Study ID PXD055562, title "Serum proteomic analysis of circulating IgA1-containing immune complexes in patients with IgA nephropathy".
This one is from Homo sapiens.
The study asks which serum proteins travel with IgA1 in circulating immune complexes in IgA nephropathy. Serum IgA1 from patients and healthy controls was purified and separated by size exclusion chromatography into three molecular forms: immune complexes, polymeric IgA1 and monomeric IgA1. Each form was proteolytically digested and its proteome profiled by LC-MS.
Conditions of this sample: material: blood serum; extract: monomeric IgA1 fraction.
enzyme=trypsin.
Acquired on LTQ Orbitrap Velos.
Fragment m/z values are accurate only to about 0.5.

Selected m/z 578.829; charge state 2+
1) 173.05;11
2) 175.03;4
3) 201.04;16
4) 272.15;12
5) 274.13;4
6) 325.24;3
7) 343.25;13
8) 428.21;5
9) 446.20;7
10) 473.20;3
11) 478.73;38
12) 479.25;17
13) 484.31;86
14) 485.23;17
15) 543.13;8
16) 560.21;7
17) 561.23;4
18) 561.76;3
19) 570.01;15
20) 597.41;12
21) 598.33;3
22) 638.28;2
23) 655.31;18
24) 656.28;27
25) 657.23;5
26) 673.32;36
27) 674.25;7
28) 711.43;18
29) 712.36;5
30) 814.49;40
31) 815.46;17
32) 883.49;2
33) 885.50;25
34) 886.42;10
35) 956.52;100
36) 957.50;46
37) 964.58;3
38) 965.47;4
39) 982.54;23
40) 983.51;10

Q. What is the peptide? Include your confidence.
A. TVAACNLPIVR
Estimated confidence: very strong

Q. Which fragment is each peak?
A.
173.05  a2
175.03  y1
201.04  b2
272.15  b3
274.13  y2
325.24  b4-H2O
343.25  b4
428.21  b5-H2O
446.20  b5
478.73  y9^2
484.31  y4
485.23  y4 iso1
543.13  b6-NH3
560.21  b6
570.01  parent-H2O^2
597.41  y5
598.33  y5 iso1
655.31  b7-H2O
656.28  b7-NH3
657.23  b7-NH3 iso1
673.32  b7
674.25  b7 iso1
711.43  y6
712.36  y6 iso1
814.49  y7
815.46  y7 iso1
883.49  b9
885.50  y8
886.42  y8 iso1
956.52  y9
957.50  y9 iso1
964.58  b10-H2O
965.47  b10-NH3
982.54  b10
983.51  b10 iso1